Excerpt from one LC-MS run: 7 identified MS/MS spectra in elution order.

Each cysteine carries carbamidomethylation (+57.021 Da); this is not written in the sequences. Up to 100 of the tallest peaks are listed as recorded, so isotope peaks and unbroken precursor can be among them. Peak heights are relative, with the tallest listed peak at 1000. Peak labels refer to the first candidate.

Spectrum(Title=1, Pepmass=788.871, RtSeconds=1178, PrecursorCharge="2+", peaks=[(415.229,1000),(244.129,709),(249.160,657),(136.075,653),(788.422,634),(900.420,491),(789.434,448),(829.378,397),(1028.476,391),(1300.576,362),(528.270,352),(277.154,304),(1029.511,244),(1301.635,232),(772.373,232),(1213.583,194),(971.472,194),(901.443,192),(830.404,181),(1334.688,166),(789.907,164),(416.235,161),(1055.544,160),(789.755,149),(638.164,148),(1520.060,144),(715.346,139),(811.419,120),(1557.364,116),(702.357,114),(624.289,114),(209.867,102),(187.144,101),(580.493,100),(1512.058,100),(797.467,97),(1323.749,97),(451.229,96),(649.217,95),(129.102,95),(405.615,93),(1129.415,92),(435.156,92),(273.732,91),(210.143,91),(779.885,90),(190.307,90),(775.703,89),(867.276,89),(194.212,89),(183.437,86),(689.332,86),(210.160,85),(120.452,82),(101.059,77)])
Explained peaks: 129.102 y1-H2O | 136.075 Imm-Y | 244.129 y2-NH3 | 249.160 a2 | 277.154 b2 | 415.229 y4 | 416.235 y4 iso1 | 715.346 y8 | 772.373 y9 | 829.378 y10 | 900.420 y11 | 971.472 y12 | 1028.476 y13 | 1300.576 y17
Putative peptide: YLSGGAGAAGGGGADPGNK, probability 90%

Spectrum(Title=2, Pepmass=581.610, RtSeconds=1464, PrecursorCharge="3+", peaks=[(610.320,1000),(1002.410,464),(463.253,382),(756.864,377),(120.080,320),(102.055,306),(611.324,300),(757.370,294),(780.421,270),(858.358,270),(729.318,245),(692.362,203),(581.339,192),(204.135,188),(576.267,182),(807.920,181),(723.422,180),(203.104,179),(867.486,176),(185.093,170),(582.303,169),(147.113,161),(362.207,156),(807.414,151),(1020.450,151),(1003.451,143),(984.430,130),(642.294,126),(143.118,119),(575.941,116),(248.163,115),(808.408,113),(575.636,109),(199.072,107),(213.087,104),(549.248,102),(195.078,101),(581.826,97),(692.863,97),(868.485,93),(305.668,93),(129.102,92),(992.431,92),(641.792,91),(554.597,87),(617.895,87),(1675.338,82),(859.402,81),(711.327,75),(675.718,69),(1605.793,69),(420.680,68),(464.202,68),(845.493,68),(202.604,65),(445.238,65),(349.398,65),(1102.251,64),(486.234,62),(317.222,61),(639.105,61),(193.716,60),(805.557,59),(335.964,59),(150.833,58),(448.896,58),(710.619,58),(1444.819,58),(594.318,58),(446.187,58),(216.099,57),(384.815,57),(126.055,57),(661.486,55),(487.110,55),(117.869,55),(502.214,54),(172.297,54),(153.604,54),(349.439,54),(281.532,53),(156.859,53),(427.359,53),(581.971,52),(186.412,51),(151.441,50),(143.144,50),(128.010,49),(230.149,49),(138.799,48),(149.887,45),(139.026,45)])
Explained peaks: 102.055 a1 | 120.080 Imm-F | 129.102 y1-H2O | 147.113 y1 | 203.104 a2 | 213.087 b2-H2O | 216.099 TN internal | 230.149 y2-H2O | 248.163 y2 | 305.668 y5^2+ | 362.207 y3 | 445.238 y4-H2O | 463.253 y4 | 575.941 prec-NH3^3+ | 610.320 y5 | 611.324 y5 iso1 | 642.294 b6-H2O | 692.362 y13^2+ | 692.863 y13^2+ iso1 | 729.318 b7-H2O | 756.864 y14^2+ | 757.370 y14^2+ iso1 | 780.421 y7 | 858.358 b8-H2O | 1002.410 b10-H2O
Putative peptide: ETESRGSESGIFTNTK, probability 90%

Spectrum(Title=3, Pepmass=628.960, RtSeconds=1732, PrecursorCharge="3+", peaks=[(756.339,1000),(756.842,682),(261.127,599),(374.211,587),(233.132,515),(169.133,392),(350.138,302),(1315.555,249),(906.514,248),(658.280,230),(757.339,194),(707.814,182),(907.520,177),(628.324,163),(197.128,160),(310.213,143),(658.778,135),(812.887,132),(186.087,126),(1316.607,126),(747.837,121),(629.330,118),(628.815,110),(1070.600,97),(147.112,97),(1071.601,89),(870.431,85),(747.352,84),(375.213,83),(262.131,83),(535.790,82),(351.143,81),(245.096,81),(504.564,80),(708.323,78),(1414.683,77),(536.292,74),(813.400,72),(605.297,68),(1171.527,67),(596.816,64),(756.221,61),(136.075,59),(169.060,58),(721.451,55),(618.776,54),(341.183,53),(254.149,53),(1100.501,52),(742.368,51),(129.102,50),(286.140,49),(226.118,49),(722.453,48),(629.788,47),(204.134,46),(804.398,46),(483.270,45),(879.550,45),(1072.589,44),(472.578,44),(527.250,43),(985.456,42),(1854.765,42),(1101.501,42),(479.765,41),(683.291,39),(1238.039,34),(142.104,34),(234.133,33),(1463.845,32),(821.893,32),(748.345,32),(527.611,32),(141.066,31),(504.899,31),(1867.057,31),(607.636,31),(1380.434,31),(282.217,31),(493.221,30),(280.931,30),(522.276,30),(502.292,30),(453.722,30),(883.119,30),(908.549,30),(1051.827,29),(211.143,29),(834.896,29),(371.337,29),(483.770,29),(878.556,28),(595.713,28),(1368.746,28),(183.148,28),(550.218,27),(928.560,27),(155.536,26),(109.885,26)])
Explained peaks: 129.102 y1-H2O | 147.112 y1 | 183.148 LP-CO internal | 197.128 b2-CH4SO | 211.143 LP internal | 233.132 a2 | 234.133 a2 iso1 | 254.149 PVG internal | 261.127 b2 | 262.131 b2 iso1 | 310.213 b3-CH4SO | 341.183 PVGS internal | 374.211 b3 | 375.213 b3 iso1 | 493.221 y9^2+ | 504.564 y15^3+ | 504.899 y15^3+ iso1 | 527.250 PVGSAD internal | 605.297 y5 | 607.636 prec-CH4SO^3+ | 658.280 y13^2+ | 658.778 y13^2+ iso1 | 707.814 y14^2+ | 747.837 y15-NH3^2+ | 756.339 y15^2+ | 756.842 y15^2+ iso1 | 757.339 y15^2+ iso2 | 812.887 y16^2+ | 1315.555 y13
Putative peptide: M[Oxidation]LLPVGSADDGAHSQNEK, probability 90%

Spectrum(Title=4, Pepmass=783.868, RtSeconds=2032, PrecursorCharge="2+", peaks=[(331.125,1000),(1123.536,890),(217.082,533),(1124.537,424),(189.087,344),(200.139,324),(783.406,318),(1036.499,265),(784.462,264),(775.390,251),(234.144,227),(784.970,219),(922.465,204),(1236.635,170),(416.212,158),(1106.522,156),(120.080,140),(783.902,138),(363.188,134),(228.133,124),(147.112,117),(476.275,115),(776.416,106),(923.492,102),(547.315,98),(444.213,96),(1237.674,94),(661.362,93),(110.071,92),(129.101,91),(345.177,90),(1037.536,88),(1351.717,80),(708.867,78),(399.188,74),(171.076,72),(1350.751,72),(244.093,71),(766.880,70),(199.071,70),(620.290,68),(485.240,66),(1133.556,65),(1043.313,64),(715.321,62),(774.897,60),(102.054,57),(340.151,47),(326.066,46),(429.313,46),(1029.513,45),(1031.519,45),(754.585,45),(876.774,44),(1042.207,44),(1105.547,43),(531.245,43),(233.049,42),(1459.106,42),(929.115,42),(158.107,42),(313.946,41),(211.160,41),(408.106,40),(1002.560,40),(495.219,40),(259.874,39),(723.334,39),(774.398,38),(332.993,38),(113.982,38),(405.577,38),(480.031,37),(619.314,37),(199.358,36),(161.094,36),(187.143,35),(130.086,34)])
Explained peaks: 102.054 Imm-E | 120.080 Imm-F | 129.101 y1-H2O | 130.086 y1-NH3 | 147.112 y1 | 189.087 a2 | 199.071 b2-H2O | 200.139 NI-CO internal | 217.082 b2 | 228.133 NI internal | 234.144 y2 | 244.093 EN internal | 331.125 b3 | 345.177 y3-H2O | 363.188 y3 | 416.212 a4 | 444.213 b4 | 476.275 y4 | 531.245 b5 | 547.315 y5 | 661.362 y6 | 775.390 y7 | 922.465 y8 | 1036.499 y9 | 1105.547 y10-H2O | 1106.522 y10-NH3 | 1123.536 y10 | 1124.537 y10 iso1 | 1236.635 y11
Putative peptide: SENISNFNNALESK, probability 99%

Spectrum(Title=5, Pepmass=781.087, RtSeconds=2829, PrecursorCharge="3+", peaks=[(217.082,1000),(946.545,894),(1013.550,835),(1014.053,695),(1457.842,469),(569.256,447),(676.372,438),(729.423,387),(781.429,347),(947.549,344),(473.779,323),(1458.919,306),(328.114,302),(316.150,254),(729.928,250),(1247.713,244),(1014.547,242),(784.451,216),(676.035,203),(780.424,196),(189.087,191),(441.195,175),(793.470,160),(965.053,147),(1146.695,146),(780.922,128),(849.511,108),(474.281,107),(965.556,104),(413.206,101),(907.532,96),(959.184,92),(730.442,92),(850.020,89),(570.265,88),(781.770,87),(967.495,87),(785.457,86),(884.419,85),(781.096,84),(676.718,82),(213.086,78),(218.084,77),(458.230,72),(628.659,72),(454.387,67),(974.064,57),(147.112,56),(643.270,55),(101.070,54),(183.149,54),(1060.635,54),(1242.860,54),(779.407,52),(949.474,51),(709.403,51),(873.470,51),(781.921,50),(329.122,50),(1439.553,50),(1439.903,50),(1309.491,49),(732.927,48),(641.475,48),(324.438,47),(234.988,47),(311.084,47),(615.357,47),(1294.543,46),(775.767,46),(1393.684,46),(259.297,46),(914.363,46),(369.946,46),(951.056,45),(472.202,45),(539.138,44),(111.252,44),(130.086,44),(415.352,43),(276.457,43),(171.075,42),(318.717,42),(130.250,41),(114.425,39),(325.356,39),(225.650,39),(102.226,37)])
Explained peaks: 101.070 Imm-Q | 130.086 y1-NH3 | 147.112 y1 | 189.087 a2 | 213.086 PD internal | 217.082 b2 | 218.084 b2 iso1 | 316.150 b3 | 328.114 PDD internal | 413.206 b4 | 441.195 PDDI internal | 472.202 DDIQ internal | 473.779 y9^2+ | 474.281 y9^2+ iso1 | 569.256 PDDIQ internal | 615.357 y12-H2O^2+ | 676.035 y19^3+ | 676.372 y6-NH3 | 729.423 y14^2+ | 729.928 y14^2+ iso1 | 784.451 y15-H2O^2+ | 793.470 y15^2+ | 946.545 y9 | 947.549 y9 iso1 | 1013.550 y19^2+ | 1014.053 y19^2+ iso1 | 1014.547 y19^2+ iso2 | 1247.713 y12 | 1457.842 y14
Putative peptide: TDVPDDIQPITSLPGVARYGVK, probability 90%

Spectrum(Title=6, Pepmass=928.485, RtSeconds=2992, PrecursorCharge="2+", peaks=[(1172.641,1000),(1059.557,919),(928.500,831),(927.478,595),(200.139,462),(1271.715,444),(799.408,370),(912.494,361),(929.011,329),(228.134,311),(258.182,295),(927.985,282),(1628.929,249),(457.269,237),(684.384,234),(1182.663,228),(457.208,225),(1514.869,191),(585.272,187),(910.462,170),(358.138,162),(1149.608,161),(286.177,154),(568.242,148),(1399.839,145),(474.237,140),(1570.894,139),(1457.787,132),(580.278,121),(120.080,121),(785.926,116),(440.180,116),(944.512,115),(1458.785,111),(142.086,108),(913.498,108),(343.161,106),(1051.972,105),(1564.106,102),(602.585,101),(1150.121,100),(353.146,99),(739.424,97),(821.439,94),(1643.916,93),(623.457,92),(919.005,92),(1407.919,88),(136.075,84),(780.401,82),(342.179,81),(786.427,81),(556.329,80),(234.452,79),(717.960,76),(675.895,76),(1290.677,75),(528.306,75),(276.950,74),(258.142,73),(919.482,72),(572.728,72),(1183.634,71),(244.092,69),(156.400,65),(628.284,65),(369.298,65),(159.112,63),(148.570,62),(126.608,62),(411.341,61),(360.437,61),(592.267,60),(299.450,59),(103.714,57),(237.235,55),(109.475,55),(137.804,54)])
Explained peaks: 120.080 Imm-F | 200.139 a2 | 228.134 b2 | 244.092 DQ internal | 342.179 b3 | 343.161 LND internal | 358.138 NDQ internal | 440.180 b4-NH3 | 457.208 b4 | 556.329 y5 | 568.242 b5-NH3 | 585.272 b5 | 684.384 y6 | 780.401 b7-NH3 | 799.408 y7 | 912.494 y8 | 913.498 y8 iso1 | 919.482 prec-H2O^2+ | 1059.557 y9 | 1172.641 y10 | 1271.715 y11
Putative peptide: NLNDQVLFIDQGNRPL, probability 99%

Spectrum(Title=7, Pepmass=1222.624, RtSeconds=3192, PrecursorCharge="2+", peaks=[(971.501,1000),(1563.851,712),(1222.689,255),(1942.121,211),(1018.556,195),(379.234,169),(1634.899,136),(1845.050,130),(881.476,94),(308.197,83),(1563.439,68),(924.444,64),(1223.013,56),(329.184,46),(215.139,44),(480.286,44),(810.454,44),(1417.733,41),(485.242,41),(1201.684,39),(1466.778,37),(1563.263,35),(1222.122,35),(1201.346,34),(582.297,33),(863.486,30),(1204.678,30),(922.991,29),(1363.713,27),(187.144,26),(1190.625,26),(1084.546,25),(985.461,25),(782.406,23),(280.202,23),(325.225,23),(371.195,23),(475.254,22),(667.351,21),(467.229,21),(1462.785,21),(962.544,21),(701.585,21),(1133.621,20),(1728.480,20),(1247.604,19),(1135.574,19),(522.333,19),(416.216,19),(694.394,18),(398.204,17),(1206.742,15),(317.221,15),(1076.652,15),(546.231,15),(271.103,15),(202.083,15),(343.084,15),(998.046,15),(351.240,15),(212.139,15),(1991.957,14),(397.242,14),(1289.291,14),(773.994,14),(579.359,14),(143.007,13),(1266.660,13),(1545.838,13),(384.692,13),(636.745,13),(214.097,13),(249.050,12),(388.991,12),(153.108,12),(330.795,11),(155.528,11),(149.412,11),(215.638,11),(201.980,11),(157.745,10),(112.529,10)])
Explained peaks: 187.144 a2 | 215.139 b2 | 308.197 PPL internal | 317.221 y3 | 329.184 b3 | 379.234 PPLA internal | 398.204 b4-H2O | 416.216 b4 | 480.286 y4 | 485.242 b5-H2O | 579.359 y5 | 582.297 b6-H2O | 694.394 y6 | 782.406 y14^2+ | 810.454 b8 | 881.476 b9 | 922.991 y17^2+ | 971.501 y18^2+ | 1018.556 y9
Putative peptide: TLNSSPPLAPGEFDPNIDVYGIK, probability 90%

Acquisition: The specimen is from Homo sapiens. Fragmentation = HCD.